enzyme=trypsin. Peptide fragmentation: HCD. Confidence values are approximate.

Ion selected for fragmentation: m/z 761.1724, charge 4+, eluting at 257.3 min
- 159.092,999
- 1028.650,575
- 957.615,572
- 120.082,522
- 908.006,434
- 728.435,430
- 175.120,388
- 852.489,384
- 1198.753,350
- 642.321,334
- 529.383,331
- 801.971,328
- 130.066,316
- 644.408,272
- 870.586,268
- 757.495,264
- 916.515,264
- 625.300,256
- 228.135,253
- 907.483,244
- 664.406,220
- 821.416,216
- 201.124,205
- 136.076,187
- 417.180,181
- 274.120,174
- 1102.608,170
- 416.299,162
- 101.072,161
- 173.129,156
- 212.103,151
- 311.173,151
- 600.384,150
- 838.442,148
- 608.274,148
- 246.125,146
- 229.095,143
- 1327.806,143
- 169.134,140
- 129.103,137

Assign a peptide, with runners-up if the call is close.
VSLNNNPVSWVQTFGAEGLASLLDILKR
Reliability: very high, 99%

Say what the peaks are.
Imm-Q at 101.07 | Imm-F at 120.08 | Imm-W at 159.09 | int. SL-CO at 173.13 | y1 at 175.12 | int. SL at 201.12 | int. NP at 212.10 | int. LN at 228.14 | int. NN at 229.10 | int. SW-CO at 246.13 | int. SW at 274.12 | int. NPV at 311.17 | y3 at 416.30 | y4 at 529.38 | b6-NH3 at 625.30 | b6 at 642.32 | y5 at 644.41 | y12(2+) at 664.41 | y14(2+) at 728.44 | y6 at 757.50 | y15(2+) at 801.97 | b8-NH3 at 821.42 | b8 at 838.44 | y16(2+) at 852.49 | y7 at 870.59 | y17-NH3(2+) at 908.01 | y17(2+) at 916.52 | y8 at 957.62 | y9 at 1028.65 | y20(2+) at 1102.61 | y11 at 1198.75 | y12 at 1327.81

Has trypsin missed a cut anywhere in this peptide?
The missed-cleavage count is 1, with no cut after K27.